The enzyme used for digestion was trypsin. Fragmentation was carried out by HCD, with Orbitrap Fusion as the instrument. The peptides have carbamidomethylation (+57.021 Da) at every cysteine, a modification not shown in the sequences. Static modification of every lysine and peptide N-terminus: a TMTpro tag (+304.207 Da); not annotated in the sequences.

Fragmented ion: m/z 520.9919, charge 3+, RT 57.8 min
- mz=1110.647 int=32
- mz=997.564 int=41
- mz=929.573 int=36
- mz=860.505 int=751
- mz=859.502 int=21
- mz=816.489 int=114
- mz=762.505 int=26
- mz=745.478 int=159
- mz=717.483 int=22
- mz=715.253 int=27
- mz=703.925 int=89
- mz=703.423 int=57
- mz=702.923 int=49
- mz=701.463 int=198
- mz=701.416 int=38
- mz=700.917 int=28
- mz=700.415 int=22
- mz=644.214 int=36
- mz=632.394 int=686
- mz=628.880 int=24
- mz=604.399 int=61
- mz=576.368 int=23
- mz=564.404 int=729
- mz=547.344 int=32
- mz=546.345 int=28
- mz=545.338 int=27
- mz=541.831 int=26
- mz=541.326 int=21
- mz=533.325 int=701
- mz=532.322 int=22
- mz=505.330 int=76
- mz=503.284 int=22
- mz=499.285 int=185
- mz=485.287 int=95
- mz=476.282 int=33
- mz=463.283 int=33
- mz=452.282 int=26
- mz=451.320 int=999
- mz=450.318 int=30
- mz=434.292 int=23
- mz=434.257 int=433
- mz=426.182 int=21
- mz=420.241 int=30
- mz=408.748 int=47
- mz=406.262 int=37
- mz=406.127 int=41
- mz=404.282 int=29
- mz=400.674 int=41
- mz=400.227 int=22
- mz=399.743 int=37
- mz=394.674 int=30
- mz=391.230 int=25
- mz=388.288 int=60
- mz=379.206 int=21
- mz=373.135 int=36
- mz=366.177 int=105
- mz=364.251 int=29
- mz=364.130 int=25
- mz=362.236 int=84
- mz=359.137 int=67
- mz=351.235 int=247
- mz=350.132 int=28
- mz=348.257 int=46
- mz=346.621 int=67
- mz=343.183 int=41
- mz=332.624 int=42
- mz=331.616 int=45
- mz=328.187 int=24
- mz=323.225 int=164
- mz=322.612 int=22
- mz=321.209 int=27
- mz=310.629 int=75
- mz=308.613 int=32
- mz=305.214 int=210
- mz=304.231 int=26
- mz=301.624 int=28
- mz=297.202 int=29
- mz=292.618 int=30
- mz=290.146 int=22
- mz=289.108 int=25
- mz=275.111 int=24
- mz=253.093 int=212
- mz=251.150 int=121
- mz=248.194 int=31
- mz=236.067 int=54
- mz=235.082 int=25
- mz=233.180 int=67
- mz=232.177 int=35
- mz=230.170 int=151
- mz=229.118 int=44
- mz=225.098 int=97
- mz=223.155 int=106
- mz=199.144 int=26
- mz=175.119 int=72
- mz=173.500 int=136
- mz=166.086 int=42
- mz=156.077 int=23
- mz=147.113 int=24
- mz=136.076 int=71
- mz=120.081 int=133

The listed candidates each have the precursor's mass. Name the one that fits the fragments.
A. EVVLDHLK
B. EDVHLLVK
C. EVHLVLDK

A, namely EVVLDHLK. b and y ions matched in the spectrum: 15 for A, 3 for B and 4 for C.

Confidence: 0.99
Fragment annotation: [(451.320, "y1"), (564.404, "y2"), (701.463, "y3"), (351.235, "y3 2+"), (816.489, "y4"), (408.748, "y4 2+"), (929.573, "y5"), (434.257, "b1"), (533.325, "b2"), (632.394, "b3"), (745.478, "b4"), (860.505, "b5"), (997.564, "b6"), (499.285, "b6 2+"), (1110.647, "b7"), (434.292, "y1-NH3"), (399.743, "y4-H2O 2+"), (406.262, "a1"), (505.330, "a2"), (604.399, "a3"), (717.483, "a4"), (199.144, "VV internal"), (223.155, "HL-CO internal"), (225.098, "DH-CO internal"), (229.118, "LD internal"), (251.150, "HL internal"), (253.093, "DH internal"), (328.187, "VLD internal"), (366.177, "LDH internal"), (305.214, "intact tag")]